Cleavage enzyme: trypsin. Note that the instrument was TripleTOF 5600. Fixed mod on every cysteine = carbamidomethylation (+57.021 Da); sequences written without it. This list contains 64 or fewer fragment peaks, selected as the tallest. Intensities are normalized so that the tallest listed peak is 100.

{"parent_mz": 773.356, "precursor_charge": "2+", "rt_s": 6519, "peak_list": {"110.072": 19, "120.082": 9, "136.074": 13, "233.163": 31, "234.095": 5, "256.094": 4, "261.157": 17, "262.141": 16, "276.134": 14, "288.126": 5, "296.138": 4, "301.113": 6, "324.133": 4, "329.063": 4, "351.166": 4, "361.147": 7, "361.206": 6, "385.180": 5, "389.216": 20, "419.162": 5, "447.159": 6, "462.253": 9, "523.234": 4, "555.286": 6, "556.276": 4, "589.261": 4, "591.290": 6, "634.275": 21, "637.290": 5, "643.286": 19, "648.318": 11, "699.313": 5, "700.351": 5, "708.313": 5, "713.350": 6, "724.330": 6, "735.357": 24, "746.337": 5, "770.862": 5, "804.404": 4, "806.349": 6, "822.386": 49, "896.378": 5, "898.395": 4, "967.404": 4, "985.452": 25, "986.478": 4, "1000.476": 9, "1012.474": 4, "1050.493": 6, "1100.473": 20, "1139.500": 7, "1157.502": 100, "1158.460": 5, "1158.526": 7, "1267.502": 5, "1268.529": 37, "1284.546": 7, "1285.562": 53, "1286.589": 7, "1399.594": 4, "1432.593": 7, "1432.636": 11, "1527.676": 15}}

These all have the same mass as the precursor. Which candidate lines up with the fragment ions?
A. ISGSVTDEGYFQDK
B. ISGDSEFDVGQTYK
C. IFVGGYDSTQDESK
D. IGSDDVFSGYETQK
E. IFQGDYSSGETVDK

E; IFQGDYSSGETVDK. Matched fragment ions of the b and y series: 3 for A, 2 for B, 5 for C, 2 for D and 18 for E.

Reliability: very strong
Annotated peaks:
y(2): 262.14
y(3): 361.21
y(4): 462.25
y(5): 591.29
y(6): 648.32
y(7): 735.36
y(8): 822.39
y(9): 985.45
y(10): 1100.47
y(11): 1157.50
y(12): 1285.56
y(12)++: 643.29
y(13): 1432.64
b(2): 261.16
b(3): 389.22
b(6): 724.33
b(8): 898.40
b(13): 1399.59
y(11)-H2O: 1139.50
y(12)-NH3: 1268.53
y(12)-H2O++: 634.28
y(13)-NH3++: 708.31
a(2): 233.16
int(FQ): 276.13
int(QGD): 301.11
imm F: 120.08
imm Y: 136.07